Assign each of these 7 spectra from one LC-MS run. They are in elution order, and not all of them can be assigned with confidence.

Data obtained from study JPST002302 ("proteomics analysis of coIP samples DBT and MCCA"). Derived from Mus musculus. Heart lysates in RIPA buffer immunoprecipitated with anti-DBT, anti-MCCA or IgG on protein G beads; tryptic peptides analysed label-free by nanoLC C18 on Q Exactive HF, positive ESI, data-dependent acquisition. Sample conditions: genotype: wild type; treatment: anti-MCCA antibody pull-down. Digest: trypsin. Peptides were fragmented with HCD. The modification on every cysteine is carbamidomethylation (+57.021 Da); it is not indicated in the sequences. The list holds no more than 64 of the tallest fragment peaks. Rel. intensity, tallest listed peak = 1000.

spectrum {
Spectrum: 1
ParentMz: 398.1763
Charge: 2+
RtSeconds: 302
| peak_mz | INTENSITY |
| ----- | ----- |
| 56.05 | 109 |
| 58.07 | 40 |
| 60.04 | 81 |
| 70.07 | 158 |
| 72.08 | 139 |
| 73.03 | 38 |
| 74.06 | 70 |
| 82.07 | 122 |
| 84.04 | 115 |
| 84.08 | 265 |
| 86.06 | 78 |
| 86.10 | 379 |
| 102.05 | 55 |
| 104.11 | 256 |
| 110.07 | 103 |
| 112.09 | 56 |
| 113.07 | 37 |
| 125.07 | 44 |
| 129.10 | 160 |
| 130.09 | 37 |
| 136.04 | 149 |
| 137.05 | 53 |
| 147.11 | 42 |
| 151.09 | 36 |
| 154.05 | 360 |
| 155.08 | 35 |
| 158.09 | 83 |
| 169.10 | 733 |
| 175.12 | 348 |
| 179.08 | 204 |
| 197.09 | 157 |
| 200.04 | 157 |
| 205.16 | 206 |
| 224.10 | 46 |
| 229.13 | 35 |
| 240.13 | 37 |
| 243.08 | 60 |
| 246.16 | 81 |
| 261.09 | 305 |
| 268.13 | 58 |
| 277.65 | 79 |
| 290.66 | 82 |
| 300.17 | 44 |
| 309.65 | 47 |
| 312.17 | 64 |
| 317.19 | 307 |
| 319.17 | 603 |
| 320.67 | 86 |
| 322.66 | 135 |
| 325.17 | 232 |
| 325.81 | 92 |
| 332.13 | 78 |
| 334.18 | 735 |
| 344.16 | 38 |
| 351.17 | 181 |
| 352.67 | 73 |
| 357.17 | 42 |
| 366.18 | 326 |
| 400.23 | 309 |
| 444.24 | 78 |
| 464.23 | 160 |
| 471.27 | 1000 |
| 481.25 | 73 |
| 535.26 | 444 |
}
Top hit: [Acetyl]-SMAM[Oxidation]AAR (0.85)
Chemical formula: C30H54N10O11S2 | Protein match: Myosin-9 (Myh9, Q8VDD5) | Position in protein: 1606-1612
Peak assignments: 175.12 [y1 +R] | 246.16 [y2 +A] | 317.19 [y3 +A] | 464.23 [y4 +M[Oxidation]] | 535.26 [y5 +A] | 268.13 [y5^2] | 261.09 [b2 +[Acetyl]-SM] | 332.13 [b3 +A] | 158.09 [y1-17] | 229.13 [y2-17] | 300.17 [y3-17] | 400.23 [y4-64] | 224.10 [y4-17^2] | 471.27 [y5-64] | 243.08 [b2-18] | 102.05 [a1] | 366.18 [parent-64^2] | 60.04 [immonium S] | 112.09 [immonium R-17]

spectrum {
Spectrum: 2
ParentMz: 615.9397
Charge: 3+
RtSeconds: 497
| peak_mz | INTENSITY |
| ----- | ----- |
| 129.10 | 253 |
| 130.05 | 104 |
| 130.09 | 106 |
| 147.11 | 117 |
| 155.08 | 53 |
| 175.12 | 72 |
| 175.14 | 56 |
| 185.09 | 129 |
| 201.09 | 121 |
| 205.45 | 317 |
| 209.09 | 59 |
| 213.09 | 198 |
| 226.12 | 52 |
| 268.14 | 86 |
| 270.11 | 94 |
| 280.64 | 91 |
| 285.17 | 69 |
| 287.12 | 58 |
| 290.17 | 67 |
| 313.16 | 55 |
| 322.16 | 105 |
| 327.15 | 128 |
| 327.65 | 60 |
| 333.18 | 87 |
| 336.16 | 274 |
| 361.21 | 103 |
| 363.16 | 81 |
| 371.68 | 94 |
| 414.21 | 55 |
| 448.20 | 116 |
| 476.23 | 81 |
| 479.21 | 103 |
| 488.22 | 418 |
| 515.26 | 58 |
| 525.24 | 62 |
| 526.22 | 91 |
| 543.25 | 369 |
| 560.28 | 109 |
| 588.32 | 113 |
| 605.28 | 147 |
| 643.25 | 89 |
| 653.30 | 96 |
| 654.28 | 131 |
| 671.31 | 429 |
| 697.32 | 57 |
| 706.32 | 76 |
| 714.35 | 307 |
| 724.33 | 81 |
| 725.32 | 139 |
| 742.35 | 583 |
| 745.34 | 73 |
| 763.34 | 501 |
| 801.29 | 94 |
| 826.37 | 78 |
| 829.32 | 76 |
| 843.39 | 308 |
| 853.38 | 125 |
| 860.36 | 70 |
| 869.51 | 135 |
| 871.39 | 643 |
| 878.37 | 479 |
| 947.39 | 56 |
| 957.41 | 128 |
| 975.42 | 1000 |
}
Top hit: QREEQAEPDGTEE[Methyl]ADK (0.80); alternatively QREEQAEPDGTEEAD[Methyl]K (0.05); alternatively QREEQAEPDGTE[Methyl]EADK (0.05)
Positional isomers that this scan does not fully resolve.
Protein match: Myosin-7 (Myh7, Q91Z83) | Position in protein: 368-383
Peak assignments for the leading candidate: 147.11 [y1 +K] | 333.18 [y3 +AD] | 476.23 [y4 +E[Methyl]] | 605.28 [y5 +E] | 706.32 [y6 +T] | 763.34 [y7 +G] | 878.37 [y8 +D] | 975.42 [y9 +P] | 488.22 [y9^2] | 285.17 [b2 +QR] | 414.21 [b3 +E] | 543.25 [b4 +E] | 671.31 [b5 +Q] | 336.16 [b5^2] | 742.35 [b6 +A] | 371.68 [b6^2] | 871.39 [b7 +E] | 129.10 [y1-18] | 130.09 [y1-17] | 745.34 [y7-18] | 860.36 [y8-18] | 957.41 [y9-18] | 479.21 [y9-18^2] | 268.14 [b2-17] | 525.24 [b4-18] | 526.22 [b4-17] | 653.30 [b5-18] | 654.28 [b5-17] | 327.15 [b5-18^2] | 327.65 [b5-17^2] | 724.33 [b6-18] | 725.32 [b6-17] | 363.16 [b6-17^2] | 853.38 [b7-18] | 515.26 [a4] | 714.35 [a6] | 843.39 [a7] | 185.09 [internal PD-28] | 201.09 [internal AE] | 213.09 [internal PD] | 270.11 [internal PDG] | 643.25 [internal PDGTEE[Methyl]]

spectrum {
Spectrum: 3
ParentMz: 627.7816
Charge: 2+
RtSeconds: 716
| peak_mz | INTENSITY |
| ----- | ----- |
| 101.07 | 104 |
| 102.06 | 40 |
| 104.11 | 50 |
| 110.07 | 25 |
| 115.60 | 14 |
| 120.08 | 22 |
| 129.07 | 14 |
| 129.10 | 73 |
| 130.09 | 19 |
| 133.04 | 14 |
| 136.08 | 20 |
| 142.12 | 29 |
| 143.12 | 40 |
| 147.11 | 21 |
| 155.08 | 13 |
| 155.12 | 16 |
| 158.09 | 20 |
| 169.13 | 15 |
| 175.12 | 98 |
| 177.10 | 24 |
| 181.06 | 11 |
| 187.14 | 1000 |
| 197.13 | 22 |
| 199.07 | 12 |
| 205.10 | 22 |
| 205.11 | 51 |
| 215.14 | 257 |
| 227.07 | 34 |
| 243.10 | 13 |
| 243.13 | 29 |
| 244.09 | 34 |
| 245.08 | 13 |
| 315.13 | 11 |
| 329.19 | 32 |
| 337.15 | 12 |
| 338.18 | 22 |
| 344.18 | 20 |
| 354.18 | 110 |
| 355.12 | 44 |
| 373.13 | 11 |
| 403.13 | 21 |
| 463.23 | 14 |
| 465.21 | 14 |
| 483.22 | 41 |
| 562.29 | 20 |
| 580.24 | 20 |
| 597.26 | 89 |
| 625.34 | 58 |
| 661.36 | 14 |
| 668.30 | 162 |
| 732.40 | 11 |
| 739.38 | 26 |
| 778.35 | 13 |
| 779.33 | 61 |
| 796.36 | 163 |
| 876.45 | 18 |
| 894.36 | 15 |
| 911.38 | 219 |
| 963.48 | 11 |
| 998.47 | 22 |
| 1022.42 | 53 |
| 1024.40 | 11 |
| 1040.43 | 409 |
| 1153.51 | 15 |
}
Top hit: TLEDQMNE[Dehydrated]HR (0.85)
Chemical formula: C50H79N17O19S | Protein match: Myosin-7 (Myh7, Q91Z83) | Position in protein: 1251-1260
Peak assignments: 175.12 [y1 +R] | 668.30 [y5] | 796.36 [y6 +Q] | 911.38 [y7 +D] | 1040.43 [y8 +E] | 1153.51 [y9 +L] | 215.14 [b2 +TL] | 344.18 [b3 +E] | 158.09 [y1-17] | 778.35 [y6-18] | 779.33 [y6-17] | 894.36 [y7-17] | 1022.42 [y8-18] | 197.13 [b2-18] | 187.14 [a2] | 227.07 [internal ED-18] | 243.13 [internal LE] | 244.09 [internal DQ] | 245.08 [internal ED] | 355.12 [internal EDQ-18] | 373.13 [internal EDQ] | 101.07 [immonium Q] | 102.06 [immonium E] | 110.07 [immonium H]

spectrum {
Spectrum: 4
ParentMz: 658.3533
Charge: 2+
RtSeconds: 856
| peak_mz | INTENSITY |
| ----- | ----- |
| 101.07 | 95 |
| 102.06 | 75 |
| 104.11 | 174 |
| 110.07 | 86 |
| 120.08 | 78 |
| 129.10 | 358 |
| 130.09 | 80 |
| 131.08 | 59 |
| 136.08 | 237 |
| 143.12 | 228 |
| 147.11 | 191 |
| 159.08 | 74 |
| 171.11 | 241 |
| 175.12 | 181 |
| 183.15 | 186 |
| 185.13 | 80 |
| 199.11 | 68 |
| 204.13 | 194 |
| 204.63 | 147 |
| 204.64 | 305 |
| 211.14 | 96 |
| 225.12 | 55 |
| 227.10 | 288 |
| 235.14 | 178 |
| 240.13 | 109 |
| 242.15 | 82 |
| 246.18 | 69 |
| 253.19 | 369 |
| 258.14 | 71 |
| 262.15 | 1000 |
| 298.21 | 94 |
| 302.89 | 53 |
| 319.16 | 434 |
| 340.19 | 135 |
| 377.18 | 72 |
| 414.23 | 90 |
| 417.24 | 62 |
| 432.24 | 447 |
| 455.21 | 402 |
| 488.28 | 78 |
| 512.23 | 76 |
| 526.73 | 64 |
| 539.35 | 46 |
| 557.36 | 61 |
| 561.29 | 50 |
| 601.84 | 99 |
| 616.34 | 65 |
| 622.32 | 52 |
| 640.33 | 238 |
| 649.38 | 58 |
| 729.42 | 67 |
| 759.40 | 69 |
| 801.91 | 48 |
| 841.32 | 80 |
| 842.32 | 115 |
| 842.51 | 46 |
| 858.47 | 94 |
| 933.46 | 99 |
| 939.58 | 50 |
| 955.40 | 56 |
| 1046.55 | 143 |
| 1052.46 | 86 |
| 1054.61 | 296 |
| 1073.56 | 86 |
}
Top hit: GISAQEIQAGNVK via the M+1 peak (0.90)
Chemical formula: C55H95N17O20 | Protein match: Xin actin-binding repeat-containing protein 2 (Xirp2, Q4U4S6) | Position in protein: 813-825
Peak assignments: 147.11 [y1 +K] | 246.18 [y2 +V] | 417.24 [y4 +GN] | 488.28 [y5 +A] | 616.34 [y6 +Q] | 729.42 [y7 +I] | 858.47 [y8 +E] | 171.11 [b2 +GI] | 258.14 [b3 +S] | 129.10 [y1-18] | 130.09 [y1-17] | 240.13 [b3-18] | 143.12 [a2] | 101.07 [immonium Q] | 102.06 [immonium E]

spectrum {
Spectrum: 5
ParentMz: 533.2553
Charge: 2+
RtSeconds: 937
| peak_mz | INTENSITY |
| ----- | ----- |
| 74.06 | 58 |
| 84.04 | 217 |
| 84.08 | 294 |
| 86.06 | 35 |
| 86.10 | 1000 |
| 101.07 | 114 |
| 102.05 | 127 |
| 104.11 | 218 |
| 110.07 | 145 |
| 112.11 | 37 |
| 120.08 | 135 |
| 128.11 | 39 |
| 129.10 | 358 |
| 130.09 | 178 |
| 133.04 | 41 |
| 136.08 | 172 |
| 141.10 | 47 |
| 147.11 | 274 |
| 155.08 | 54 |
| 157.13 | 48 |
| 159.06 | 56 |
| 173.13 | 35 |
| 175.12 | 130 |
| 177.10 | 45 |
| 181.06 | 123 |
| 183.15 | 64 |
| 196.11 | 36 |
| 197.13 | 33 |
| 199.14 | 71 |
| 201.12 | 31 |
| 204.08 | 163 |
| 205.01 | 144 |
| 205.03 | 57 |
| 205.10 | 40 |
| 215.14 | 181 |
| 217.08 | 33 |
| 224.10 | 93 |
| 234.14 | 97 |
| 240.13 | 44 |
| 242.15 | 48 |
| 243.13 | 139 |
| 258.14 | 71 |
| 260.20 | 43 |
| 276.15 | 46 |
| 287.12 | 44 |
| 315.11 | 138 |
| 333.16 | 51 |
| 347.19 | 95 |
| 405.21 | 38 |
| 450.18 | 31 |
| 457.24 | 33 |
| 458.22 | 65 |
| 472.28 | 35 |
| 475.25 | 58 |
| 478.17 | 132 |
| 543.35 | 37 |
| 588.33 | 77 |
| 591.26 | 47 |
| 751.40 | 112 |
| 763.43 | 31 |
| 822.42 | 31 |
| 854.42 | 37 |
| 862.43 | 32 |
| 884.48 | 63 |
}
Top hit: [Delta:H(2)C(2)]-CQYLQAEK (0.90)
Protein match: Myosin-9 (Myh9, Q8VDD5) | Position in protein: 931-938
Peak assignments: 147.11 [y1 +K] | 276.15 [y2 +E] | 347.19 [y3 +A] | 475.25 [y4 +Q] | 588.33 [y5 +L] | 751.40 [y6 +Y] | 315.11 [b2 +[Delta:H(2)C(2)]-CQ] | 478.17 [b3 +Y] | 591.26 [b4 +L] | 129.10 [y1-18] | 130.09 [y1-17] | 258.14 [y2-18] | 457.24 [y4-18] | 458.22 [y4-17] | 862.43 [y7-17] | 159.06 [a1] | 287.12 [a2] | 450.18 [a3] | 242.15 [internal LQ] | 405.21 [internal QYL] | 84.04 [immonium E-18] | 84.08 [immonium K-17] | 86.10 [immonium L/I] | 101.07 [immonium Q] | 102.05 [immonium E] | 133.04 [immonium C(cam)] | 136.08 [immonium Y]

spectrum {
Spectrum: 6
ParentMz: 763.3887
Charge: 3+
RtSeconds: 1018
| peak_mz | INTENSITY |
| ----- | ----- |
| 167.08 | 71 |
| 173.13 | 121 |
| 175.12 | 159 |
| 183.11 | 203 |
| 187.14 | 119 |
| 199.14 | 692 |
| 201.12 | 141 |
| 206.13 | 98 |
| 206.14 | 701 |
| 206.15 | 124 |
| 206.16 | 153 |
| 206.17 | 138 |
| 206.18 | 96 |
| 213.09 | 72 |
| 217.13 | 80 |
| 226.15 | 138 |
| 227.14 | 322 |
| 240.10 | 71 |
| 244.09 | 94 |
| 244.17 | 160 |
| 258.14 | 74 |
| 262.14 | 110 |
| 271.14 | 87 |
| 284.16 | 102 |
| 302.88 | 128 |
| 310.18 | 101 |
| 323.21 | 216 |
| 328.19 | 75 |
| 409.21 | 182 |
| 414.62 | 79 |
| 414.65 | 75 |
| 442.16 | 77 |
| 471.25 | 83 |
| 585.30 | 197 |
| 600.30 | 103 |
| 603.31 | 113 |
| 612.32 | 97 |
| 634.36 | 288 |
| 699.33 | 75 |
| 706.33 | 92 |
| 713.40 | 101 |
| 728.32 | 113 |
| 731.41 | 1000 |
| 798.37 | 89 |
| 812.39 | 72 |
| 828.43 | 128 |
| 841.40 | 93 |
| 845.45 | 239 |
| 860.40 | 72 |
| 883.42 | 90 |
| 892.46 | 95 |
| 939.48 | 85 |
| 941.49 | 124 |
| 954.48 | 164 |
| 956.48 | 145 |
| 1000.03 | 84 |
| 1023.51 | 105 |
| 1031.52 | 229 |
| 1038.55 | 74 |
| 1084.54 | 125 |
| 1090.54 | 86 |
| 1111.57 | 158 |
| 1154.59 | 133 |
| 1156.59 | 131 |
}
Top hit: [Delta:H(2)C(2)]-TVTIKEDQVM[Oxidation]QQNPPKFDK (0.75)
Peak assignments: 262.14 [y2 +DK] | 409.21 [y3 +F] | 634.36 [y5 +PK] | 731.41 [y6 +P] | 845.45 [y7 +N] | 860.40 [y14^2] | 1031.52 [y17^2 +TIK] | 227.14 [b2 +[Delta:H(2)C(2)]-TV] | 328.19 [b3 +T] | 941.49 [b8] | 471.25 [b8^2] | 713.40 [y6-18] | 828.43 [y7-17] | 956.48 [y8-17] | 1084.54 [y9-17] | 310.18 [b3-18] | 199.14 [a2] | 173.13 [internal VT-28] | 183.11 [internal VT-18] | 201.12 [internal VT] | 226.15 [internal PK] | 244.09 [internal DQ] | 258.14 [internal KE] | 323.21 [internal PPK] | 585.30 [internal PPKFD]

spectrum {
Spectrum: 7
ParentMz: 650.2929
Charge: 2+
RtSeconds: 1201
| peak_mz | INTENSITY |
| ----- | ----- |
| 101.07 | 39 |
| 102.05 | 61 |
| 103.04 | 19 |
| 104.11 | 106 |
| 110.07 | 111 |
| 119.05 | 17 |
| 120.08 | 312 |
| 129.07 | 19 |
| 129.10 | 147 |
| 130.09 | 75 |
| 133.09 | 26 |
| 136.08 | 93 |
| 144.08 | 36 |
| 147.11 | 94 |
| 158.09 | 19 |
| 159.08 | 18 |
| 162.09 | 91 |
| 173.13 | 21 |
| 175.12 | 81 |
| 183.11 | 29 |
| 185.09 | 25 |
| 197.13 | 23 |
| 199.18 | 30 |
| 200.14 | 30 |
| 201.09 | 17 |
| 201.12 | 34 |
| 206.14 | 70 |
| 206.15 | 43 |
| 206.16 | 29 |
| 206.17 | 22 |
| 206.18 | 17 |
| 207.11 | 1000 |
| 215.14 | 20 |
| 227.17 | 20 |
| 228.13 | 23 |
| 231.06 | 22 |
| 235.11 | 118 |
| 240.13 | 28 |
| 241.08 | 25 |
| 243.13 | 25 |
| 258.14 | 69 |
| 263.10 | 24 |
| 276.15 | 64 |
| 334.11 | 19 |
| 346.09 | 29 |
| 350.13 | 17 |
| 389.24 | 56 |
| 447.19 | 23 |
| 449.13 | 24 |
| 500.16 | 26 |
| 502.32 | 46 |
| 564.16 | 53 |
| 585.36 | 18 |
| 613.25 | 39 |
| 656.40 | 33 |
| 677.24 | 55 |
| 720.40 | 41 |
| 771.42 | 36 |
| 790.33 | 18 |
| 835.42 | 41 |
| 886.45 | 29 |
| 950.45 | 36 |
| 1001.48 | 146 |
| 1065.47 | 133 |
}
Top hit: SFN[Deamidated]DDAM[Oxidation]LIEK (0.99)
Chemical formula: C55H86N12O22S | Protein match: Methylcrotonoyl-CoA carboxylase subunit alpha, mitochondrial (Mccc1, Q99MR8) | Position in protein: 234-244
Peak assignments: 147.11 [y1 +K] | 276.15 [y2 +E] | 389.24 [y3 +I] | 502.32 [y4 +L] | 720.40 [y6 +AM[Oxidation]] | 835.42 [y7 +D] | 950.45 [y8 +D] | 1065.47 [y9 +N[Deamidated]] | 235.11 [b2 +SF] | 350.13 [b3 +N[Deamidated]] | 129.10 [y1-18] | 130.09 [y1-17] | 258.14 [y2-18] | 585.36 [y5-64] | 656.40 [y6-64] | 771.42 [y7-64] | 886.45 [y8-64] | 1001.48 [y9-64] | 207.11 [a2] | 199.18 [internal LI-28] | 215.14 [internal IE-28] | 227.17 [internal LI] | 231.06 [internal N[Deamidated]D] | 243.13 [internal IE] | 263.10 [internal FN[Deamidated]] | 334.11 [internal DAM[Oxidation]] | 346.09 [internal N[Deamidated]DD] | 447.19 [internal DAM[Oxidation]L] | 449.13 [internal DDAM[Oxidation]] | 102.05 [immonium E] | 120.08 [immonium F]